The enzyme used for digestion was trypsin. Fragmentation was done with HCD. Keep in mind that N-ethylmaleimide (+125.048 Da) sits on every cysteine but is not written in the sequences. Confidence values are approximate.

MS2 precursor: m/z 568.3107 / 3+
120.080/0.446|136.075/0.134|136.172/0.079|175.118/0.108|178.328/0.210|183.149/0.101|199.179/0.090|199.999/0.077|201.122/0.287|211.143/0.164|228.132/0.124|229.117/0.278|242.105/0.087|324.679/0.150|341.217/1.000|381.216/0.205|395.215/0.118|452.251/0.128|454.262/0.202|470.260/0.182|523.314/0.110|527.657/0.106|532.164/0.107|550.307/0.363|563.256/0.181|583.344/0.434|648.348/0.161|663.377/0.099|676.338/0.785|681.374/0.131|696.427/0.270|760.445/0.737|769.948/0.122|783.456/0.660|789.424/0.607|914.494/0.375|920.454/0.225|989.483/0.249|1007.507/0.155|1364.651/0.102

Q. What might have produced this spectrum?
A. GREGYILMSLIEPPK
Reliability: 0.99
Alternative assignments: none

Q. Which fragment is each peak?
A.
imm. Y: 136.075
SL internal: 201.122
y3: 341.217
b7(2+): 395.215
y4-18: 452.251
y4: 470.260
b5: 563.256
y5: 583.344
a6: 648.348
b6: 676.338
y6: 696.427
y7: 783.456
b7: 789.424
y8: 914.494
b8: 920.454
b9-18: 989.483

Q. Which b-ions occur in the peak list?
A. b5, b6, b7 and b8.

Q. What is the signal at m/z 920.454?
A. At m/z 920.454 the ion is b8, which denotes the first 8 residues (GREGYILM), charge 1+.

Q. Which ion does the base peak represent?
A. m/z 341.217 represents y3, namely the last 3 residues (PPK), charge 1+.

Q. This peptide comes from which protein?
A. Glutathione synthetase (Rt10032_c10g4262, A0A511KK01, Rhodotorula toruloides), residues 439 to 453 (shared; other genes: 2).